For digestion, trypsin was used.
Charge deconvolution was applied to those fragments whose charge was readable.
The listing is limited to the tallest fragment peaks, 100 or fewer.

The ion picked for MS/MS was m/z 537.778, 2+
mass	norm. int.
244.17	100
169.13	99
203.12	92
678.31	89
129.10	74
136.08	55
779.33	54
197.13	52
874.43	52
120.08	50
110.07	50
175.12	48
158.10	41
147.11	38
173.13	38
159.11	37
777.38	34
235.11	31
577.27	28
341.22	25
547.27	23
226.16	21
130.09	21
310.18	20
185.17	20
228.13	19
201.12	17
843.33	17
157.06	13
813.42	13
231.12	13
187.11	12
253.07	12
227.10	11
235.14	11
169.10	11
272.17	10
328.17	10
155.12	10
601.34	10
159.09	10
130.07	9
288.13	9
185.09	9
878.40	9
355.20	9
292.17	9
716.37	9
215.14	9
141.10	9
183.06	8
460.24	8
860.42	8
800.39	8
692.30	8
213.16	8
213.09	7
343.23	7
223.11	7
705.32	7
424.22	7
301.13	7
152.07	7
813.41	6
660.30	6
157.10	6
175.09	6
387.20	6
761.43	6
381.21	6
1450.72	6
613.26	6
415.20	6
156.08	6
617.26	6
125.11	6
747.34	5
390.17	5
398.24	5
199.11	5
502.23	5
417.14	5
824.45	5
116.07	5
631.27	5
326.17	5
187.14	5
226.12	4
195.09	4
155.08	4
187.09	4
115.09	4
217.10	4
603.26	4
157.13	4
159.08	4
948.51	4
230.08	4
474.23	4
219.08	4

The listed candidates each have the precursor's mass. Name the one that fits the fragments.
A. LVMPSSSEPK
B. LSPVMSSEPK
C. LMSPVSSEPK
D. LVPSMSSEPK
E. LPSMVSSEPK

Chosen: B (LSPVMSSEPK).

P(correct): 0.99
Assignments:
y_1-H2O 129.10
y_1-NH3 130.09
y_1 147.11
a_2 173.13
b_2 201.12
y_2-H2O 226.16
y_2 244.17
int. PVM 328.17
y_3-H2O 355.20
int. SPVM 415.20
y_4 460.24
y_5 547.27
y_6-H2O 660.30
y_6 678.31
y_7 777.38
y_8 874.43